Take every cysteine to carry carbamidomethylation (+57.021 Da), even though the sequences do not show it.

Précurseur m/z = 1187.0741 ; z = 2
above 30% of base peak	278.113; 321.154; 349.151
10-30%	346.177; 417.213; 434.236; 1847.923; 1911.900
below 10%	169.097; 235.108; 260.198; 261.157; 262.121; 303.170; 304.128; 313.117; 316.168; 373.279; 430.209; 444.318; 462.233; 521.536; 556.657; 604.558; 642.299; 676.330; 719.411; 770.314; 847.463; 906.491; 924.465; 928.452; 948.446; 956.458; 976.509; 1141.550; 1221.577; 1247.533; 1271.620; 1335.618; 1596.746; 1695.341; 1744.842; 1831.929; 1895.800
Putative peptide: GGYAIPAFNFNNMEQM[+15.9949]QAIIK 99%
Modified residues: oxidation on M16; Molecular formula: C106H161N27O31S2; Precursor mass error: +1.8 ppm; Share of listed intensity explained: 68%; Backbone bonds with an ion: 12 of 20; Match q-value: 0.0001; Neutral mass: 2372.134 Da
Assignments: y2 = 260.198, y3 = 373.279, y4 = 444.318, y6 = 719.411, y7 = 847.463, y8 = 976.509, y10 = 1221.577, y11 = 1335.618, y13 = 1596.746, y16 = 1911.900, y16 2+ = 956.458, b3 = 278.113, b4 = 349.151, b5 = 462.233, a4 = 321.154, a5 = 434.236, internal PA = 169.097, internal YA = 235.108, internal PAFN = 430.209

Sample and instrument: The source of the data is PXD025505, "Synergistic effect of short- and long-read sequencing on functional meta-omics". The study compares short-read, long-read and hybrid metagenomic assemblies for gene and protein prediction. For one human fecal sample from a healthy volunteer, metatranscriptomic and metaproteomic data were used to check the metagenome-based protein predictions. The single metaproteomic run is searched against the predicted protein databases. Sample details: organism: human gut metagenome; material: feces; clinical group: healthy; extract: protein fraction from sequential DNA/RNA/protein extraction, in-gel tryptic digest. The protease here was trypsin. The measurements were made on Q Exactive HF.